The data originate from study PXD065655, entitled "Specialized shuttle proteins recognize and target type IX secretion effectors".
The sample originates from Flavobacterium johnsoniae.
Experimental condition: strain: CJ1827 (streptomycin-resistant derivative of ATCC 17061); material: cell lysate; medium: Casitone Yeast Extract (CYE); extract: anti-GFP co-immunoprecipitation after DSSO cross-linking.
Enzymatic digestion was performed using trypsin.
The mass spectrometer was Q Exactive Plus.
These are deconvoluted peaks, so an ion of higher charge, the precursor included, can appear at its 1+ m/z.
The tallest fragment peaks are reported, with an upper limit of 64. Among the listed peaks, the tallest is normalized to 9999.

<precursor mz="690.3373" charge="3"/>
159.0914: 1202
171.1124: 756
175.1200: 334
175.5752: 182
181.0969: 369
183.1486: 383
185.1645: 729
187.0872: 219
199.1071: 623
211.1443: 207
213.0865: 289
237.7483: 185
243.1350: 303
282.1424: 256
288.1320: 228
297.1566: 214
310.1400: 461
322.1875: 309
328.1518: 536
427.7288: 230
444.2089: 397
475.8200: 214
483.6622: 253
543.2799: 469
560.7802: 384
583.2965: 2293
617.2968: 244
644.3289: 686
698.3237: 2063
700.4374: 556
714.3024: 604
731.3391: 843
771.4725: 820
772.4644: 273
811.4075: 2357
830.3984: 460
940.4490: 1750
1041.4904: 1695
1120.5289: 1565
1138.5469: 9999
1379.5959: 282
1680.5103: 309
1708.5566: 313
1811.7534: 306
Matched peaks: imm W at 159.09, internal-TP-CO at 171.11, y_1 at 175.12, internal-TP-H2O at 181.10, internal-TP at 199.11, internal-LE at 243.14, b_2 at 288.13, internal-PTE-H2O at 310.14, y_2 at 322.19, internal-PTE at 328.15, internal-SLEN at 444.21, y_9-H2O^2 at 560.78, y_4 at 583.30, b_5 at 617.30, y_5 at 698.32, b_6-NH3 at 714.30, b_6 at 731.34, y_6 at 811.41, b_7 at 830.40, y_7 at 940.45, y_8 at 1041.49, y_9-H2O at 1120.53, y_9 at 1138.55
Candidates: {"WTSLENVTPTELDNFFR": "99%"}
PTMs: none
Calculated monoisotopic mass: 2067.9902 Da
Share of listed intensity explained: 80%
Bond coverage: 12 of 16
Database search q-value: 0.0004
Organism: Flavobacterium johnsoniae
Observed mass: 2067.990 Da